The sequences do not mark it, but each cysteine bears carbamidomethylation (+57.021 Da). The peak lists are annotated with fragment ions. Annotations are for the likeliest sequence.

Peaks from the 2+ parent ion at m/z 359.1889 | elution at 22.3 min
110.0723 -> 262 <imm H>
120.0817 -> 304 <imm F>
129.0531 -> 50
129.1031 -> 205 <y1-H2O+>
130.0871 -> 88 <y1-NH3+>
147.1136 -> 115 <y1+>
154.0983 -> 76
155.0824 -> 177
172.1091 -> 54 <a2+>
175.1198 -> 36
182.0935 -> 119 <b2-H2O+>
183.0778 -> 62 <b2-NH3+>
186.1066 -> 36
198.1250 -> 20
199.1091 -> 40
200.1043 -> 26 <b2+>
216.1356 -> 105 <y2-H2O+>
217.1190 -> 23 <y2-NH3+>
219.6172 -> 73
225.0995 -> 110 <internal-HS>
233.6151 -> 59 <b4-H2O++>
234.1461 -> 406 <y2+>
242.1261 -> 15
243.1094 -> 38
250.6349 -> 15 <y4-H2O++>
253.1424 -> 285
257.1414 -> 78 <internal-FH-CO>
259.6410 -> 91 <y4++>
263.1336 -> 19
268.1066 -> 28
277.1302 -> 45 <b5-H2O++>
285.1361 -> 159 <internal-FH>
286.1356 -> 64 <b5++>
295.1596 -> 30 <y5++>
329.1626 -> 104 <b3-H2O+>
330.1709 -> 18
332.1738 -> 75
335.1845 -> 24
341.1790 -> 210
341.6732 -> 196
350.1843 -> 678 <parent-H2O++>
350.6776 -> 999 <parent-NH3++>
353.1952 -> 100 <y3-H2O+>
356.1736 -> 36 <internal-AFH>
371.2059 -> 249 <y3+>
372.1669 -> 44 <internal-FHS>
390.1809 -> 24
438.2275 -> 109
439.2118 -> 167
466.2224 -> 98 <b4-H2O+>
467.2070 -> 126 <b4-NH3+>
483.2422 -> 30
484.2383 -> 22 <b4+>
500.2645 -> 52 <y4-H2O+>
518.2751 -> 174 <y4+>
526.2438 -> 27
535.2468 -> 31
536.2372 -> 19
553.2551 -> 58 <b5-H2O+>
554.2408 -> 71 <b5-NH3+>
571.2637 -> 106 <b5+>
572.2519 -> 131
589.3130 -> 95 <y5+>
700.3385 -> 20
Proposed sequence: QAFHSK
How sure: 98%
Precursor error: +3.7 ppm
Matched intensity: 73%
Source protein: Cyclin-dependent kinase 6 (CDK6, Q00534)
Organism: Homo sapiens
Observed mass: 716.363 Da
Order not fixed by the main ion series: none

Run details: Organism of origin: Homo sapiens. Digestion enzyme: trypsin. Ions fragmented via HCD.